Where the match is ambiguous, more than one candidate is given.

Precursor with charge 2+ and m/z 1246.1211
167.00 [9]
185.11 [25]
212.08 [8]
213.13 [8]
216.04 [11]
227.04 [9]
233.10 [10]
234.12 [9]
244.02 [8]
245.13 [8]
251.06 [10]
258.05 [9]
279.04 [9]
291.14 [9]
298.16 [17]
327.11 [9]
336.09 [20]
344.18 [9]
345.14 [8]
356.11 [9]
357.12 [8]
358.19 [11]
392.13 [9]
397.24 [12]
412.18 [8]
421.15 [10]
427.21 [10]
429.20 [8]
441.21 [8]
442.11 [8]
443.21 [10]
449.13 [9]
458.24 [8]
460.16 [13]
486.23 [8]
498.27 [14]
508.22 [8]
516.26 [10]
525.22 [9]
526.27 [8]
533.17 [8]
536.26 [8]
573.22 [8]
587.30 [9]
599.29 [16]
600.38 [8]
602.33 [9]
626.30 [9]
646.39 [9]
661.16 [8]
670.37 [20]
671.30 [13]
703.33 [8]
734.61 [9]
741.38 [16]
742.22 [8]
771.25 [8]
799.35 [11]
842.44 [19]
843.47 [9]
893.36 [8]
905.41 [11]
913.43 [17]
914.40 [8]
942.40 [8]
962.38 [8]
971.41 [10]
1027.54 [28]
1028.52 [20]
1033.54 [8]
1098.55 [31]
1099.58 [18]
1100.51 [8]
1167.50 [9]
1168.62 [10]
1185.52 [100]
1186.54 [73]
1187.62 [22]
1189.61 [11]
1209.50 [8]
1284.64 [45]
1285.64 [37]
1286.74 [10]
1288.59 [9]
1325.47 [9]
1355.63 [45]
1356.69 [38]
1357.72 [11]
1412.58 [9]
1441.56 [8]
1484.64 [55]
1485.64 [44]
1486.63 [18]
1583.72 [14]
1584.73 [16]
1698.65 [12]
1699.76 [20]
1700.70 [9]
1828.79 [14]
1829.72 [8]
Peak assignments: 185.11: y1, 298.16: y2, 397.24: y3, 498.27: y4, 599.29: y5, 670.37: y6, 741.38: y7, 842.44: y8, 913.43: y9, 1027.54: y10, 1098.55: y11, 1185.52: y12, 1284.64: y13, 1355.63: y14, 1484.64: y15, 1583.72: y16, 336.09: b3, 449.13: b4, 536.26: b5, 167.00: y1-18, 1288.59: b12-18, 421.15: a4, 508.22: a5, 742.22: y7 M+1, 843.47: y8 M+1, 914.40: y9 M+1, 1028.52: y10 M+1, 1099.58: y11 M+1, 1186.54: y12 M+1, 1285.64: y13 M+1, 1356.69: y14 M+1, 1485.64: y15 M+1, 1584.73: y16 M+1
Peptide candidates: {"GMFLSQEDVEAVSANATAATTVLR[Label:13C(6)15N(4)]": 0.99}
Monoisotopic mass: 2490.2300 Da | Mass error: -0.9 ppm | Explained intensity: 56% | Bond coverage: 19 of 23 | Species: Homo sapiens | Neutral mass: 2490.228 Da

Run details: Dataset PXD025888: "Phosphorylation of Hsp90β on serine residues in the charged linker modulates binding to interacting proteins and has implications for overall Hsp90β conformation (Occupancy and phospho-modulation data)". Origin (species): Homo sapiens. Recorded on Orbitrap Fusion. MS2 resolution: low (0.5 m/z tolerance).